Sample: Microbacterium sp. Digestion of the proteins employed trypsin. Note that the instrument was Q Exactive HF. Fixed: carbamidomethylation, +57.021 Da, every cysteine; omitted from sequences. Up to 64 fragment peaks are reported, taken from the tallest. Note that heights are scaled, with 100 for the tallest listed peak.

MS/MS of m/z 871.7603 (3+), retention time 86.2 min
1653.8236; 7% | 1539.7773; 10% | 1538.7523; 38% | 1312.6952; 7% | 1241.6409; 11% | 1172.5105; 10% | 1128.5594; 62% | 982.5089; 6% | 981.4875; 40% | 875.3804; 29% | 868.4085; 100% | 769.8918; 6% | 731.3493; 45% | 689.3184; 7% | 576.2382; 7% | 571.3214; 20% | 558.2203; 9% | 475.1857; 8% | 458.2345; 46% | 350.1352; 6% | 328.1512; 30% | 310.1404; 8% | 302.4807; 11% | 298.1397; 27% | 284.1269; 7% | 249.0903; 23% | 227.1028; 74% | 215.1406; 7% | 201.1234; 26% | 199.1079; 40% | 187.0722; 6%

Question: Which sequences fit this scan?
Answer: VTPETM[+15.9949]TLADPEAIFIHCLPADR 99%

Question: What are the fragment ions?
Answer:
| m/z | ion |
|---|---|
| 458.2345 | y4 |
| 571.3214 | y5 |
| 731.3493 | y6 |
| 868.4085 | y7 |
| 981.4875 | y8 |
| 1128.5594 | y9 |
| 1241.6409 | y10 |
| 1312.6952 | y11 |
| 769.8918 | y13++ |
| 1653.8236 | y14 |
| 201.1234 | b2 |
| 187.0722 | internal-AD |
| 199.1079 | internal-TP |
| 215.1406 | internal-TL |
| 227.1028 | internal-PE |
| 249.0903 | internal-TM[+15.9949] |
| 298.1397 | internal-PEA |
| 310.1404 | internal-TPE-H2O |
| 328.1512 | internal-TPE |
| 350.1352 | internal-TM[+15.9949]T |
| 475.1857 | internal-PETM[+15.9949] |
| 689.3184 | internal-PETM[+15.9949]TL |

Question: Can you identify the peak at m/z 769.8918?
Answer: Ion: y13++. m/z: 769.8918. Corresponds to the last 13 residues (PEAIFIHCLPADR), charge 2+.

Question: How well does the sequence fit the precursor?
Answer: Theoretical m/z 871.7611; mass error -0.9 ppm.